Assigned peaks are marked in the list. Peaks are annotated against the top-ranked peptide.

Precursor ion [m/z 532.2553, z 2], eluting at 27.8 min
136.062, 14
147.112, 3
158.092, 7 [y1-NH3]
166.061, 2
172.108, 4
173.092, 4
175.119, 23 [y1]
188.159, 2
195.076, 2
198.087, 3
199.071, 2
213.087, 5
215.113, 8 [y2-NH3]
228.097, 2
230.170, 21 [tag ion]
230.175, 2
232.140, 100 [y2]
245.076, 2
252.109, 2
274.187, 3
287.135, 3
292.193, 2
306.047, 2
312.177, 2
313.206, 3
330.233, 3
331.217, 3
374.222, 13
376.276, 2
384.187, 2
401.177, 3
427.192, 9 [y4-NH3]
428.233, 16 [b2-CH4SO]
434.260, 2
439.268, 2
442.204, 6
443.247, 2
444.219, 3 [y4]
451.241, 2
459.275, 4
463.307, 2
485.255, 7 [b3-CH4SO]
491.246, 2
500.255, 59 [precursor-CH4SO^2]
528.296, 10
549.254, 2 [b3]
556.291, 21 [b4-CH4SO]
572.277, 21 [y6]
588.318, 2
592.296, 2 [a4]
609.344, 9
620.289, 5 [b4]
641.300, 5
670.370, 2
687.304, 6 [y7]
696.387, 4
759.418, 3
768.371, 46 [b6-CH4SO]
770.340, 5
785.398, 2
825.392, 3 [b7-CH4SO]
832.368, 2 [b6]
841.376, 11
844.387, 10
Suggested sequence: [TMT6plex]-M[Oxidation]DGAPDGR
Confidence: secure, 99%
Alternatives: none close
Modifications: a TMT 6/10/11-plex tag on the N-terminus and oxidation on M1; Molecular formula: C39[13C]4H71N12[15N]O16S; Precursor mass error: -0.6 ppm; Intensity explained: 68%; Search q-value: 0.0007; From protein: SWI/SNF-related matrix-associated actin-dependent regulator of chromatin subfamily A member 5 (SMARCA5, O60264); Residues: 1037-1044; Protein's organism: Homo sapiens; Order not fixed by the main ion series: P5-D6

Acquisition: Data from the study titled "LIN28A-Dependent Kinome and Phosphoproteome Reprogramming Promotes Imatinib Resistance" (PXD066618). Sampled organism(s): Homo sapiens. Conditions of this sample: material: cells; medium: IMDM with GlutaMAX and 10% fetal bovine serum; extract: pSer/pThr phosphopeptides (Ti4+-IMAC). The proteins had been digested by trypsin. MS2 spectra: HCD, acquired on Q Exactive Plus.